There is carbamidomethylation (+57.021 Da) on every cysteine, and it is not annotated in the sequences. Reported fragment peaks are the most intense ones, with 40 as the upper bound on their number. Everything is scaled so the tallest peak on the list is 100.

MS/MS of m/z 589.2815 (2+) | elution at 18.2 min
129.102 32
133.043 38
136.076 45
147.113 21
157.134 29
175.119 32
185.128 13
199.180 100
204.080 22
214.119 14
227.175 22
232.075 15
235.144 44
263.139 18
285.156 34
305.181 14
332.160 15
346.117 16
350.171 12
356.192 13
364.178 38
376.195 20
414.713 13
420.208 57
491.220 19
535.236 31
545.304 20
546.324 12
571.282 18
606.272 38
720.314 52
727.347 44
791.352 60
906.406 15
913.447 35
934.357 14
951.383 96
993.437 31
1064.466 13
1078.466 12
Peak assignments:
147.113 y1 +K
420.208 y4 +GSE
535.236 y5 +D
606.272 y6 +A
720.314 y7 +N
791.352 y8 +A
951.383 y9 +C
1064.466 y10 +L
227.175 b2 +LL
129.102 y1-H2O
934.357 y9-NH3
199.180 a2
204.080 int CA-CO
232.075 int CA
346.117 int CAN
133.043 imm. C(cam)
Leading candidate: LLCANADGSEK, 99%
Mods: only the fixed ones | Formula: C47H80N14O19S | Mass error: +3.4 ppm | Protein: Major centromere autoantigen B (CENPB, P07199) | Residues: 228-238 | Taxon: Homo sapiens | Neutral mass: 1176.548 Da | Residues the ladder does not order: G8-E10

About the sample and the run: Taxonomy: Homo sapiens. Sample details: clinical group: histologically normal; time: adult; material: CD4+ T cells; extract: basic reversed-phase peptide fractionation; method: basic reversed-phase fractionation, LTQ Orbitrap Elite; fraction: 01. Fragmented using HCD.